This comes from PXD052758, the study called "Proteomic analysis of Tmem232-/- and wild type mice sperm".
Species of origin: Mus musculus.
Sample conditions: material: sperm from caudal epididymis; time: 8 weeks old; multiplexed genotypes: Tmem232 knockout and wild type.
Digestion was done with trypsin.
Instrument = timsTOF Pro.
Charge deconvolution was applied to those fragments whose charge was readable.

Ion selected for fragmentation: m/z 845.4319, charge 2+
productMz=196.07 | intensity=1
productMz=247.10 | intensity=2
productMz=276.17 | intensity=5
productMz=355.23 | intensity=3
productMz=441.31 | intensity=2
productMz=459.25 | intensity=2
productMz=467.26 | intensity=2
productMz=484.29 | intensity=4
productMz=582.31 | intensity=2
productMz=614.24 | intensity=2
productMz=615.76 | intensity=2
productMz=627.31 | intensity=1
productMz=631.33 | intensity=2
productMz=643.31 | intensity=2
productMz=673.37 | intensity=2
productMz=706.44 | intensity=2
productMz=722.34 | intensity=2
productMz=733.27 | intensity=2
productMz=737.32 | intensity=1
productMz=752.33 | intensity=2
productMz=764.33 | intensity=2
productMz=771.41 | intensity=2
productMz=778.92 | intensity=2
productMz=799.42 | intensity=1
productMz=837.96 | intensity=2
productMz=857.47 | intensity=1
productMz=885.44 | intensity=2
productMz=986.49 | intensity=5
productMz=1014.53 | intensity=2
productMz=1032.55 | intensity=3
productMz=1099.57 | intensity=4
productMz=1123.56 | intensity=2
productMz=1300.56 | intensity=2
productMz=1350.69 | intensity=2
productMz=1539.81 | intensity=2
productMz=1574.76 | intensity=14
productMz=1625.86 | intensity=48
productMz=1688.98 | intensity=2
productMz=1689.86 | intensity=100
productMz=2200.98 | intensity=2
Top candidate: IRVDILENQAM(ox)DTR 60%
Measured neutral mass: 1688.849 Da
Fragment assignments: 1689.86 [precursor], 276.17 [y_2], 484.29 [b_4], 467.26 [b_4-NH3], 737.32 [y_6]